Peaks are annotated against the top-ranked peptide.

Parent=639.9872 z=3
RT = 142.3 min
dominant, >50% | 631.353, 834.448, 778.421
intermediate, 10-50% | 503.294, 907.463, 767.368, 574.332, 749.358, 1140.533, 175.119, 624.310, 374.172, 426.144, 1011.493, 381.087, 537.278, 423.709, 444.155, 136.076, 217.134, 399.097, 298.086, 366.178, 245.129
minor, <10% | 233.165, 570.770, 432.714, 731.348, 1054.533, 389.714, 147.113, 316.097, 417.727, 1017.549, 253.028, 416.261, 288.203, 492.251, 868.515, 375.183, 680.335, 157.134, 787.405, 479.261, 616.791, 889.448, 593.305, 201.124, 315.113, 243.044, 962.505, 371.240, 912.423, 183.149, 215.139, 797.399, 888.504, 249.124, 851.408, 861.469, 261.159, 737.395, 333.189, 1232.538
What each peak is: {"175.119": "y1", "288.203": "y2", "416.261": "y3", "503.294": "y4", "574.332": "y5", "631.353": "y6", "778.421": "y7", "389.714": "y7++", "907.463": "y8", "1054.533": "y9", "366.178": "b3", "479.261": "b4", "593.305": "b6", "680.335": "b7", "767.368": "b8", "432.714": "b9++", "1011.493": "b10", "1140.533": "b11", "570.770": "b11++", "889.448": "y8-H2O", "749.358": "b8-H2O", "375.183": "b8-H2O++", "423.709": "b9-H2O++", "201.124": "a2", "217.134": "internal PF-CO", "245.129": "internal PF", "374.172": "internal PFE"}
ID: VEHLGGSSPFEFGASQLR (0.99)
Modified residues: none
Elemental formula: C85H128N24O27
Calculated mass: 1916.9381 Da
Mass error: +0.9 ppm
Share of listed intensity explained: 60%
Cleavages seen: 14 of 17
Protein's organism: Drosophila melanogaster
Order taken from the database: V1-H3

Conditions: Taxonomy: Drosophila melanogaster. Conditions of this sample: strain: S2R+; material: cells; genotype: control knockdown (lacZ dsRNA). Proteins were proteolysed with trypsin. The measurements used Q Exactive Plus as the mass spectrometer and HCD for fragmentation.